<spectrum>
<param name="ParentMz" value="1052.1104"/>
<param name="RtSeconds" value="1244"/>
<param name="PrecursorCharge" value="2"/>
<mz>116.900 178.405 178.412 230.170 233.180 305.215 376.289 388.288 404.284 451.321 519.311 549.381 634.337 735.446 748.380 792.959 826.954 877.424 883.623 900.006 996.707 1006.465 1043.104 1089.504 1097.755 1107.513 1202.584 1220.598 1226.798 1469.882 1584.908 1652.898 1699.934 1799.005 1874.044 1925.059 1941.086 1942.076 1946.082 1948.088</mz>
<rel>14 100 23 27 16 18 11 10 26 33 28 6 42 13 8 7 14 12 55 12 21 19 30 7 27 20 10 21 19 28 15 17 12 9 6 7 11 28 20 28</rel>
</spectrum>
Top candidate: [+304.2071]-VDDNEETIK[+304.2071]K[+304.2071] [0.99]
Precursor error: +1.0 ppm | Explained intensity: 62% | Bonds covered: 9 of 9 | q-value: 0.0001 | Organism: Homo sapiens | Stretches of unproven order: none
What each peak is: 305.215 (tag ion); 376.289 (a1); 404.284 (b1); 451.321 (y1); 519.311 (b2); 634.337 (b3); 735.446 (y7++); 748.380 (b4); 792.959 (y8++); 826.954 (b9++); 877.424 (b5); 883.623 (y2); 996.707 (y3); 1006.465 (b6); 1043.104 (p-H2O++); 1089.504 (b7-H2O); 1097.755 (y4); 1107.513 (b7); 1202.584 (b8-H2O); 1220.598 (b8); 1226.798 (y5); 1469.882 (y7); 1584.908 (y8); 1652.898 (b9); 1699.934 (y9)

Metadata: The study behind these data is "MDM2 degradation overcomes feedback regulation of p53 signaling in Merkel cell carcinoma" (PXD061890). The material is from Homo sapiens. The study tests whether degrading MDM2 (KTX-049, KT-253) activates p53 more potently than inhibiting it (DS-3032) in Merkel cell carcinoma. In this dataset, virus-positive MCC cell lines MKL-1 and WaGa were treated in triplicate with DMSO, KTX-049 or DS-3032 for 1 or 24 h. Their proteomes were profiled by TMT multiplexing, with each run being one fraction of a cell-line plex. Proteins were proteolysed with trypsin. The fragmentation method was HCD, and the measurements were made on Orbitrap Fusion Lumos.